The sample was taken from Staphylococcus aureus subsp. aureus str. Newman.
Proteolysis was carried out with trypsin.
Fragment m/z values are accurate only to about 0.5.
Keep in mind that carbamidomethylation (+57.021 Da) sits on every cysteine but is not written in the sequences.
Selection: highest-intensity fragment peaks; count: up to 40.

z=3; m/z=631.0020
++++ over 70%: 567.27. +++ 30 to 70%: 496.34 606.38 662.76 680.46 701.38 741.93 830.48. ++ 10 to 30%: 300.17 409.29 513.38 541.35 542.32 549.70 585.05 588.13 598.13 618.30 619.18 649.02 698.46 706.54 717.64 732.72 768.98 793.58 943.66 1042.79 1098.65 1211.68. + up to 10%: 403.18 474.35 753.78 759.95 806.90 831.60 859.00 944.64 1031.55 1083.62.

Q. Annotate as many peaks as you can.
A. y3 +FSR 409.29; y4 +S 496.34; y5 +A 567.27; y6 +I 680.46; y7 +L 793.58; y13^2+ 732.72; b5 541.35; b10 1098.65; b10^2+ 549.70; b11 +L 1211.68; b11^2+ 606.38; b12^2+ +I 662.76; b13^2+ +A 698.46; b14^2+ +S 741.93; b16^2+ +FS 859.00; a5 513.38

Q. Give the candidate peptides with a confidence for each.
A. ANELLKDNAELIASFSR [0.99]